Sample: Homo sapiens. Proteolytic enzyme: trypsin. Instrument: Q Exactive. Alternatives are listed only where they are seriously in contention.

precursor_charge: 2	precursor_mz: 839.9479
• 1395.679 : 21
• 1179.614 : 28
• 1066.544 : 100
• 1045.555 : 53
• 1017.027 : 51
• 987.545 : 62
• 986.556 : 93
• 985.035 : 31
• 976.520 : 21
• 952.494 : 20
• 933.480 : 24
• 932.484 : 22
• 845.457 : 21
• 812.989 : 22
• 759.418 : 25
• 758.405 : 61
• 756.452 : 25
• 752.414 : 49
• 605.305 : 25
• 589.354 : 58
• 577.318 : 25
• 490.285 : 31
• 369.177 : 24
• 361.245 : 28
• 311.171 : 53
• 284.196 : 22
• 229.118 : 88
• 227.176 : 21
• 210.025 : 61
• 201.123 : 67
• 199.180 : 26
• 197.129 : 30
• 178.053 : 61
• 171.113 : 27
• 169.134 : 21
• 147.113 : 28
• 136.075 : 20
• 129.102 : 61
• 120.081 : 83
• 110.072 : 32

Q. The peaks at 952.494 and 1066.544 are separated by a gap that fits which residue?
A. The separation is 114.050, consistent with asparagine (N) at residue mass 114.043.

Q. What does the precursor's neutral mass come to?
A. Take the m/z, subtract 1.00728, multiply what remains by 2, and you get 1677.881 Da.

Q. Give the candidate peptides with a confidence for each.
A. LGLTDINEAYVETLK
Certainty: 99%
Competing matches: none in contention

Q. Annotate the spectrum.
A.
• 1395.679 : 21 y_12
• 1179.614 : 28 y_10
• 1066.544 : 100 y_9
• 1045.555 : 53 unknown
• 1017.027 : 51 unknown
• 987.545 : 62 unknown
• 986.556 : 93 unknown
• 985.035 : 31 unknown
• 976.520 : 21 unknown
• 952.494 : 20 y_8
• 933.480 : 24 unknown
• 932.484 : 22 unknown
• 845.457 : 21 unknown
• 812.989 : 22 unknown
• 759.418 : 25 unknown
• 758.405 : 61 unknown
• 756.452 : 25 unknown
• 752.414 : 49 y_6
• 605.305 : 25 unknown
• 589.354 : 58 y_5
• 577.318 : 25 unknown
• 490.285 : 31 y_4
• 369.177 : 24 unknown
• 361.245 : 28 y_3
• 311.171 : 53 unknown
• 284.196 : 22 b_3
• 229.118 : 88 unknown
• 227.176 : 21 unknown
• 210.025 : 61 unknown
• 201.123 : 67 unknown
• 199.180 : 26 unknown
• 197.129 : 30 unknown
• 178.053 : 61 unknown
• 171.113 : 27 b_2
• 169.134 : 21 unknown
• 147.113 : 28 y_1
• 136.075 : 20 immonium Y
• 129.102 : 61 y_1-H2O
• 120.081 : 83 unknown
• 110.072 : 32 unknown